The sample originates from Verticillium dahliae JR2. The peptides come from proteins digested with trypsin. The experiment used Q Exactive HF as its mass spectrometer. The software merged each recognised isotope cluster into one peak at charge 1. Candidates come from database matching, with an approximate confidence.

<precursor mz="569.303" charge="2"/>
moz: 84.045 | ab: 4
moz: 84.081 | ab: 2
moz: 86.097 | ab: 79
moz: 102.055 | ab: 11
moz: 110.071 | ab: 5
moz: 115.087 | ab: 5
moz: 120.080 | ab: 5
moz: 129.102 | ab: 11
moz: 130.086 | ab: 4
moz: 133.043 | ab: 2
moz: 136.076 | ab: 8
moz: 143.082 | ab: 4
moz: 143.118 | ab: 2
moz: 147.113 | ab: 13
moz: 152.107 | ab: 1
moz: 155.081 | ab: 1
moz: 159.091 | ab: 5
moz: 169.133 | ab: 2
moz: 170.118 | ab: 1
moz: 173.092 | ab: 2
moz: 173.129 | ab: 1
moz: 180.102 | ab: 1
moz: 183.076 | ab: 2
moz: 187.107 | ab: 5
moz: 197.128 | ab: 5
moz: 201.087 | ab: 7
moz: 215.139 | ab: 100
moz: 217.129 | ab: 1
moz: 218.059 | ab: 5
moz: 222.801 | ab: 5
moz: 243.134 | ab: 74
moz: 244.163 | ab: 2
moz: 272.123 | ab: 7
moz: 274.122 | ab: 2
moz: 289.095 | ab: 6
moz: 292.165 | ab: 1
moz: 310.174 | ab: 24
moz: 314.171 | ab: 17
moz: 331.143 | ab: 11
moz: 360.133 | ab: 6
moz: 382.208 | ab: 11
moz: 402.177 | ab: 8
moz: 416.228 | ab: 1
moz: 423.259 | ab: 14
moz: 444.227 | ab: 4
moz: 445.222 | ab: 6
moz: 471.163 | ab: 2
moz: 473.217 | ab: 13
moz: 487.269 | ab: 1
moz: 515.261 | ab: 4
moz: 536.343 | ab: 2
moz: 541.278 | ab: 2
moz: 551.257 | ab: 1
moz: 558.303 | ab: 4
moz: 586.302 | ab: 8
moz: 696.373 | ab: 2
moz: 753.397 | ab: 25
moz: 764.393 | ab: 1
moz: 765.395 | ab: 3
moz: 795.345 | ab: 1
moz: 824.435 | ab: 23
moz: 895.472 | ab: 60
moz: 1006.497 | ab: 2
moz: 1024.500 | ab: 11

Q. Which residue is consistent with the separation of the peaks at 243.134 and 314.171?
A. The peaks are 71.037 apart, matching alanine (A) with residue mass 71.037.

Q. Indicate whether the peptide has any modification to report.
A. Yes, list carbamidomethylation on C6.

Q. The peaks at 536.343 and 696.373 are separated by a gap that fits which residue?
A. Spacing 160.030 -> cysteine (C) with carbamidomethylation, residue mass 160.031.

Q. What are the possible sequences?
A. LEAAGC(cam)IIYK
Match confidence: 99%
Runners-up: none

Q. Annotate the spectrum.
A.
215.139	a(2)
86.097	Imm-L/I
243.134	b(2)
895.472	y(8)
753.397	y(6)
310.174	y(2)
824.435	y(7)
314.171	b(3)
423.259	y(3)
147.113	y(1)
331.143	internal GC(cam)I
129.102	y(1)-H2O
102.055	Imm-E
402.177	internal AGC(cam)I
136.076	Imm-Y
201.087	internal EA
272.123	internal EAA
289.095	internal AGC(cam)
360.133	internal AAGC(cam)
115.087	internal AA-CO
218.059	internal GC(cam)
130.086	y(1)-NH3
143.082	internal AA
444.227	internal GC(cam)II
84.045	Imm-E-H2O
536.343	y(4)
173.092	internal EA-CO
84.081	Imm-K-NH3
696.373	y(5)
1006.497	y(9)-H2O
133.043	Imm-C(cam)
183.076	internal EA-H2O
274.122	internal C(cam)I
292.165	y(2)-H2O

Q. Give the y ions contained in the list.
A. y1, y2, y3, y4, y5, y6, y7 and y8.

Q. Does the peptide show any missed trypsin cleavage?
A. Count: 0.

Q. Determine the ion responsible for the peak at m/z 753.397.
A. Identity of m/z 753.397: y(6) - the last 6 residues (GCIIYK), charge 1+.